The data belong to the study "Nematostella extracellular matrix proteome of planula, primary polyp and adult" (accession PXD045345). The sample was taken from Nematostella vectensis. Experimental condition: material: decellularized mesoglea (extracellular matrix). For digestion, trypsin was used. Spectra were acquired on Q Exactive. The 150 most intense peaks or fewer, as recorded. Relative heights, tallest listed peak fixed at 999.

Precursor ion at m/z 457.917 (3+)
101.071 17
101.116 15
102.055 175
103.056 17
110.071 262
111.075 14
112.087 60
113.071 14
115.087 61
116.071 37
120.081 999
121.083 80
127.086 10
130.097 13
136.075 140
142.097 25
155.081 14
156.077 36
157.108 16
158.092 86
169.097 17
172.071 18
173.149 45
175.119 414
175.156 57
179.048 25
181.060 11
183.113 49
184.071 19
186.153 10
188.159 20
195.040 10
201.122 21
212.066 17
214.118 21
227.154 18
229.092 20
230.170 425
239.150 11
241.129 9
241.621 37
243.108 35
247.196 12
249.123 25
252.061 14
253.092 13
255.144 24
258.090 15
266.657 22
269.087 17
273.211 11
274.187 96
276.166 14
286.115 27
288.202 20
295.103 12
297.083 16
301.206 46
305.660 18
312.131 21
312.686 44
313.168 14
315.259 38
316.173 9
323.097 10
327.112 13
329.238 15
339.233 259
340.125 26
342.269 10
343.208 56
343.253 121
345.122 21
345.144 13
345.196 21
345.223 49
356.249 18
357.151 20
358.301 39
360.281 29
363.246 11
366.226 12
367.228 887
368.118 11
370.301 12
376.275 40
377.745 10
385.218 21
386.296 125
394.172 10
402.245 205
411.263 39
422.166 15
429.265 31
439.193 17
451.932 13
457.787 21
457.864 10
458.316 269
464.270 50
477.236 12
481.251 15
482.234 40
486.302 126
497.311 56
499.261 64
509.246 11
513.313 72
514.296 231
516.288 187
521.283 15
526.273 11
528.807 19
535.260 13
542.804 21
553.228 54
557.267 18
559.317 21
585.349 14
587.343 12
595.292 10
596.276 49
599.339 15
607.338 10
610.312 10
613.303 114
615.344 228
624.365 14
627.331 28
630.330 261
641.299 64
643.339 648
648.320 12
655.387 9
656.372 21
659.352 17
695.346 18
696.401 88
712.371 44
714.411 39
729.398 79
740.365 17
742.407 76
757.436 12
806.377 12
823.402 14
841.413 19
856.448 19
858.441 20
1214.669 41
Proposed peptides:
  (tmt)-HFEVNNGAVR (99%)
Modifications: a TMT 6/10/11-plex tag on the N-terminus | Elemental formula: C57[13C]4H95N18[15N]O17 | Explained intensity: 67% | Backbone bonds with an ion: 9 of 9 | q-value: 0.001 | From protein: LamG-like jellyroll fold domain-containing protein (NEMVEDRAFT_v1g243708, A7S999) | Species: Nematostella vectensis | Neutral mass: 1370.729 Da | Cleavage: one end was not made by the enzyme | Order not fixed by the main ion series: none
Interpreted peaks:
y1: 175.119
y2: 274.187
y3: 345.223
y4: 402.245
y5: 516.288
y6: 630.330
y7: 729.398
y8: 858.441
b1: 367.228
b2: 514.296
b3: 643.339
b4: 742.407
b5: 856.448
y1-H2O: 157.108
y1-NH3: 158.092
y4-NH3: 385.218
y5-NH3: 499.261
y6-NH3: 613.303
y7-NH3: 712.371
y8-NH3: 841.413
b3-H2O(2+): 313.168
b6-NH3(2+): 477.236
a1: 339.233
a2: 486.302
a3: 615.344
a4: 714.411
int(NG): 172.071
int(VN): 214.118
int(NN): 229.092
int(NGA): 243.108
int(NNG): 286.115
int(NNGA): 357.151
Imm-E: 102.055
Imm-H: 110.071
Imm-R-NH3: 112.087
Imm-F: 120.081
cleaved tag: 230.170
Imm-H M+1: 111.075
Imm-F M+1: 121.083